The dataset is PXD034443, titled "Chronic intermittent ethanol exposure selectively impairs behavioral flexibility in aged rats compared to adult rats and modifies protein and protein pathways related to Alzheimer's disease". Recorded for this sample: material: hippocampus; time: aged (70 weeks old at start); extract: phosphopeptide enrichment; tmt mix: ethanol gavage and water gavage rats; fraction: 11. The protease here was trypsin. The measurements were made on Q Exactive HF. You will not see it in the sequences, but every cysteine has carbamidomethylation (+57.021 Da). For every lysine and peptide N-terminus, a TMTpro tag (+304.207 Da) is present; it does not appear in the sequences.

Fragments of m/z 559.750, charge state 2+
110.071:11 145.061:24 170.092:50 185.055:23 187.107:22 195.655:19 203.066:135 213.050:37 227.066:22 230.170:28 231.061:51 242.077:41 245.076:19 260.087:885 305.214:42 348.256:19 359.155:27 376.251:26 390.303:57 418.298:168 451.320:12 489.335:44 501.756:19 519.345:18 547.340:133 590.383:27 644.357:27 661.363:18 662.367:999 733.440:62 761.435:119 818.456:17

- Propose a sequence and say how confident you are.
  IEDVGS[+79.9663]D [confident, 98%]

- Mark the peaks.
  b3 662.367 | y3-98 260.087 | b1 418.298 | y2-98 203.066 | b2 547.340 | b4 761.435 | a4 733.440 | a1 390.303 | whole tag 305.214 | y4-98 359.155 | b3-18 644.357 | internal ED-18 227.066 | internal ED 245.076 | a2 519.345 | b5 818.456